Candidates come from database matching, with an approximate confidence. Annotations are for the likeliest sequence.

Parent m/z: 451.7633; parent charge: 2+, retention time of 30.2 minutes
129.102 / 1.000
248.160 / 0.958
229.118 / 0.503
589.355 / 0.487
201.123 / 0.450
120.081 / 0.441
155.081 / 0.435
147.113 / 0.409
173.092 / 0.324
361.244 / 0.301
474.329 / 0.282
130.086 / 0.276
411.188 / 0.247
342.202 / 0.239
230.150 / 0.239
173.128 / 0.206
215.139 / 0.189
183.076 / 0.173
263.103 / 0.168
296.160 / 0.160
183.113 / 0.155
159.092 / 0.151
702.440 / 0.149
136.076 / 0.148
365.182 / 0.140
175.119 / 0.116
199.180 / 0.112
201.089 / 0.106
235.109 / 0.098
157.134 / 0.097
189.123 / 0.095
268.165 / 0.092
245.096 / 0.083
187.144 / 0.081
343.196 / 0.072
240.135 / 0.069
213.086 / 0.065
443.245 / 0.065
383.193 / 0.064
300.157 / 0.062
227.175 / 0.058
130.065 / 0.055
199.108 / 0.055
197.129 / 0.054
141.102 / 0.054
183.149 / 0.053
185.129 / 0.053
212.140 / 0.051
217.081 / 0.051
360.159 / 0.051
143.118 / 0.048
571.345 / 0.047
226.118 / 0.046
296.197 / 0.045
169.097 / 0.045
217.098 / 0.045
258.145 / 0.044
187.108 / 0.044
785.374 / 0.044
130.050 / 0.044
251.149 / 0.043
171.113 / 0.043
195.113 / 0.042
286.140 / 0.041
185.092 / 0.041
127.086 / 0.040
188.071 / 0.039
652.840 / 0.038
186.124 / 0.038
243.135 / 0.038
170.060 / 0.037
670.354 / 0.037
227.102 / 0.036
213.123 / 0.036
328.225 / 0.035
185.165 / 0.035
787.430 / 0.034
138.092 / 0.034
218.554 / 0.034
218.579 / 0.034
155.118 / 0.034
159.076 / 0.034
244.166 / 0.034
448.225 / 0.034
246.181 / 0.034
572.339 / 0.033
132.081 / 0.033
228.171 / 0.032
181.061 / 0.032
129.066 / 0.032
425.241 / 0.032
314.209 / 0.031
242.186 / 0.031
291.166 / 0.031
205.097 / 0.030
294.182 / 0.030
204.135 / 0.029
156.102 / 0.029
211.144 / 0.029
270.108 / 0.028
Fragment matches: {"y(1) +K": 147.11, "y(2) +T": 248.16, "y(3) +I": 361.24, "y(4) +L": 474.33, "y(5) +D": 589.36, "y(6) +L": 702.44, "b(2) +EA": 201.09, "y(1)-H2O": 129.10, "y(1)-NH3": 130.09, "y(2)-H2O": 230.15, "y(5)-H2O": 571.35, "b(2)-H2O": 183.08, "b(3)-H2O": 296.16, "b(4)-H2O": 411.19, "a(2)": 173.09, "precursor-NH3++": 443.25, "ALD internal": 300.16, "LIT internal": 328.23, "LDL internal": 342.20}
ID: EALDLITK
ID confidence: 99%
Formula: C40H71N9O14 | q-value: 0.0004 | Source protein: Enolase (ENO, Q9HDT3) | Residues: 223-230 | Observed mass: 901.512 Da | Termini: one end was not made by the enzyme | Order not shown by the fragments: E1-A2

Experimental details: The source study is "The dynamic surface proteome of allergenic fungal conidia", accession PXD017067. The study profiles surface-exposed and secreted proteins of allergenic fungal conidia by trypsin shaving, comparing the Aspergillus fumigatus surface proteome across growth temperatures and germination stages, and extends the comparison to Alternaria alternata, Penicillium rubens and Cladosporium herbarum. Sample details: organism: Alternaria alternata; material: resting conidia. Protease for the digest: trypsin. Instrument: Q Exactive.